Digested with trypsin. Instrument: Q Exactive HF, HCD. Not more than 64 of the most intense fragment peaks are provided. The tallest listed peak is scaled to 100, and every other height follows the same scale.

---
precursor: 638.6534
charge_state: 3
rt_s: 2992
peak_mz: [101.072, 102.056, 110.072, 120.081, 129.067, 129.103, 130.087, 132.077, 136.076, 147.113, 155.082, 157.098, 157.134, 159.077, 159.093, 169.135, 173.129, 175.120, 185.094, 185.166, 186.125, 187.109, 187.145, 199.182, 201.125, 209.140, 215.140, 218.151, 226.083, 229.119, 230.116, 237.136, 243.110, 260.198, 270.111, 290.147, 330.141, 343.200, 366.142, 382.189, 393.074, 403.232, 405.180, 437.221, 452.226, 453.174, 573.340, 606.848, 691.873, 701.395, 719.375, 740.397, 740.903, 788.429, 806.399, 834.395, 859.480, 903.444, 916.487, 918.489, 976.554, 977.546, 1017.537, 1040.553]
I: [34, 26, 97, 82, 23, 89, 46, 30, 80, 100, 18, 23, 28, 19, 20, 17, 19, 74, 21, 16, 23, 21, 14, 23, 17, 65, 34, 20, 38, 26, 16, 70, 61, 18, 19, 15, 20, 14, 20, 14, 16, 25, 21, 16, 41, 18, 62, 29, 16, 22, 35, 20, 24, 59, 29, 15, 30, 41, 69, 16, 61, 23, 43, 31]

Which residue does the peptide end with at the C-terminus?
Residue: arginine (R).

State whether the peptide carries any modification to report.
No, none to report.

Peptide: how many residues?
Its length is 19 residues.

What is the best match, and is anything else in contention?
NQSPVDQGATGASQGLLDR
Reliability: secure
Competing matches: nothing close

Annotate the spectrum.
y1 at 175.120; y9 at 916.487; y5 at 573.340; b2 at 243.110; y7 at 788.429; y10 at 1017.537; b2-NH3 at 226.083; immonium Q at 101.072; y3 at 403.232; y6 at 701.395; b3 at 330.141; internal GAT at 230.116; y2 at 290.147

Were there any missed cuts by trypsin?
Missed sites: 0.

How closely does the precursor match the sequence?
The mass error is +7.6 ppm, as the calculated m/z is 638.6486.

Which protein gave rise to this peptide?
Syndecan-1 (SDC1, P18827), residues 231 to 249.